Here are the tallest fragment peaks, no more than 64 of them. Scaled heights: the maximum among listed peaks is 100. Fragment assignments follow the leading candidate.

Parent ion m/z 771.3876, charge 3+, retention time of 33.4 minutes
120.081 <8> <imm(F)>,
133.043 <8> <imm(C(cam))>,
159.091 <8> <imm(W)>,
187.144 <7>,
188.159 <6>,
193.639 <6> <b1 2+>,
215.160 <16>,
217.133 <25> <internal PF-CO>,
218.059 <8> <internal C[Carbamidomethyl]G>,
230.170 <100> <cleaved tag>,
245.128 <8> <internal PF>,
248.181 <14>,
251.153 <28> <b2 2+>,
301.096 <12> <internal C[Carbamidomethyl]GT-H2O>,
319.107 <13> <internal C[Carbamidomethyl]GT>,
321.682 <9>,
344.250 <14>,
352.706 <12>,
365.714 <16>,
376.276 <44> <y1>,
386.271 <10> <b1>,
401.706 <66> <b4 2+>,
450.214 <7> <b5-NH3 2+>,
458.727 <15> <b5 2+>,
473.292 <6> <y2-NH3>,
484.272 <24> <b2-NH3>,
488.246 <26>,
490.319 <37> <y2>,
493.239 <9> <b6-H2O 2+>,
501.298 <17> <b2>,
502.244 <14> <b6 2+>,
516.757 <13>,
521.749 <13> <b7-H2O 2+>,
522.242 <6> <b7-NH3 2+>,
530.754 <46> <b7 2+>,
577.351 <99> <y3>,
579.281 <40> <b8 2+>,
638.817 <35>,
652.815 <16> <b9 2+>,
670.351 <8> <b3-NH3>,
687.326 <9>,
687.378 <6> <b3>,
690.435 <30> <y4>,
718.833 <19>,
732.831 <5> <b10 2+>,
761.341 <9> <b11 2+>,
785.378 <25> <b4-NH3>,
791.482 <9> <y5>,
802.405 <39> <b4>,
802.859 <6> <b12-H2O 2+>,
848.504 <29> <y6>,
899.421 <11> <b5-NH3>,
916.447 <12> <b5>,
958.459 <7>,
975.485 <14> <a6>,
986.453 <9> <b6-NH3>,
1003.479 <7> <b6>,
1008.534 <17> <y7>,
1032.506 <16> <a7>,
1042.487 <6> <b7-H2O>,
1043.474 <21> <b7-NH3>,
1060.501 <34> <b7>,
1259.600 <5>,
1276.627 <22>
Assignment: [TMT6plex]-RDWDNSGPFC[Carbamidomethyl]GTISNK[TMT6plex] - very high
Calculated mass: 2311.1421 Da | Error: -0.5 ppm | Matched intensity: 81% | Bonds covered: 15 of 15 | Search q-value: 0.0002 | Taxon: Rattus norvegicus

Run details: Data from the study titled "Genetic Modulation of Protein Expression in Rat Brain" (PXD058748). In terms of species, the sample is from Rattus norvegicus. The sample: material: whole brain. Protein digestion was performed with trypsin. The fragmentation method was HCD, and the measurements were made on Orbitrap Fusion.